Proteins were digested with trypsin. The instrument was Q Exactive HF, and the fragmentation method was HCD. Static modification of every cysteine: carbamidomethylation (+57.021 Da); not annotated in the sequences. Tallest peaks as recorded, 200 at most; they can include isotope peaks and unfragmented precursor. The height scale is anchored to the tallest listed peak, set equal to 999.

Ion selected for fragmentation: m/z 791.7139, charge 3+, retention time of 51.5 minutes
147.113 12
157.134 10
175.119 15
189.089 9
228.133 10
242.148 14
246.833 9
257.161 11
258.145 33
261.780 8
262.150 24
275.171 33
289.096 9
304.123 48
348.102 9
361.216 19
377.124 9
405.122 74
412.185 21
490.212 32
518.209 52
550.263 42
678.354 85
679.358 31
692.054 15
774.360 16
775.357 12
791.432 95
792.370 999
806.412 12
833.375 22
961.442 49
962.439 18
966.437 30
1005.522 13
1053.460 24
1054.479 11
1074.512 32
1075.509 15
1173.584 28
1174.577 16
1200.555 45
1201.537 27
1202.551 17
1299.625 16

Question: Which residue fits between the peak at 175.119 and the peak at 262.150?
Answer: The gap equals 87.031 and corresponds to serine (S), which has a residue mass of 87.032.

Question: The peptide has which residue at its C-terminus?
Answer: R, arginine.

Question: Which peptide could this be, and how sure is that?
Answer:
* RTYEPGEQIVFSCQPGYVSR [near certain]

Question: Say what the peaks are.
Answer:
- y1 +R, 175.12
- y2 +S, 262.15
- y3 +V, 361.22
- y6 +PGY, 678.35
- y7 +Q, 806.41
- y8 +C, 966.44
- y9 +S, 1053.46
- y10 +F, 1200.56
- y11 +V, 1299.63
- b4, 550.26
- b7 +PGE, 833.38
- b8 +Q, 961.44
- b9 +I, 1074.51
- b10 +V, 1173.58
- int. QI, 242.15
- int. CQ, 289.10
- y6 13C, 679.36
- b8 13C, 962.44
- b9 13C, 1075.51
- b10 13C, 1174.58

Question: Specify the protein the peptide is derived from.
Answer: Beta-2-glycoprotein 1 (APOH, P17690), residues 39 to 58.

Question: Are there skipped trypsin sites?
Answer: 1, located after R1.